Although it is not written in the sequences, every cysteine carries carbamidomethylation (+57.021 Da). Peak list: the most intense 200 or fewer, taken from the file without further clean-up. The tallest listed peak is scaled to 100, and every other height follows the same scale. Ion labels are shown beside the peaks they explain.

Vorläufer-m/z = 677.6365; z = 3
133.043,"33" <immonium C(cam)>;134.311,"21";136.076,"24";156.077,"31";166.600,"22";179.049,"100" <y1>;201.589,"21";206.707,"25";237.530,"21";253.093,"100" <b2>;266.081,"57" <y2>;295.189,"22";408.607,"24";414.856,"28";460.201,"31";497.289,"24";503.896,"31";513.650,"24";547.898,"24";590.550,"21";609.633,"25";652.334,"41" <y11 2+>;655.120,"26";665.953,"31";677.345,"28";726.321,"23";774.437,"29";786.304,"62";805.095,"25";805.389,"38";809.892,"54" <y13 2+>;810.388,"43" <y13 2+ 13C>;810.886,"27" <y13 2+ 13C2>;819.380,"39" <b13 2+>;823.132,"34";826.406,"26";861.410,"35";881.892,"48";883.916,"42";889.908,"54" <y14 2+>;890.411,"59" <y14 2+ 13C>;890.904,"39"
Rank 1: DHCWELRDRAQGIQSC - very likely
Modified residues: only the fixed ones
Mass error: +1.5 ppm
Intensity explained: 40%
Bond coverage: 6 of 15
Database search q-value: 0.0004
From protein: GATOR complex protein DEPDC5 isoform X1 (LOC113504386, A0A7E5WNV1)
Residues: 1500-1515
Species: Trichoplusia ni
Measured neutral mass: 2029.888 Da
Order taken from the database: D1-H2, W4-E5, L6-I13

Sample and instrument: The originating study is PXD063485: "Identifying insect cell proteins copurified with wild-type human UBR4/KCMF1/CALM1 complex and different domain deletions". Sample species: Trichoplusia ni. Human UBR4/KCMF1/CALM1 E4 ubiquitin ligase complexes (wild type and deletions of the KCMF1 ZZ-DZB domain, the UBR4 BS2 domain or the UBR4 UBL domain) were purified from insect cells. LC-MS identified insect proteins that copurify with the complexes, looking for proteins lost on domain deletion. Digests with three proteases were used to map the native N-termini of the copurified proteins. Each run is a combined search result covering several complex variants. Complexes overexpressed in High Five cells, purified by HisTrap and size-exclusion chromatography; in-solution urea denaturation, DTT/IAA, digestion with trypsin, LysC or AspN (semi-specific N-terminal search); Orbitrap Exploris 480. The sample: strain: High Five cells; material: purified recombinant human UBR4/KCMF1/CALM1 complex with copurified insect proteins; extract: HisTrap affinity and size-exclusion purification. The digest was prepared with Asp-N. Spectra from Orbitrap Exploris 480, fragmentation method HCD.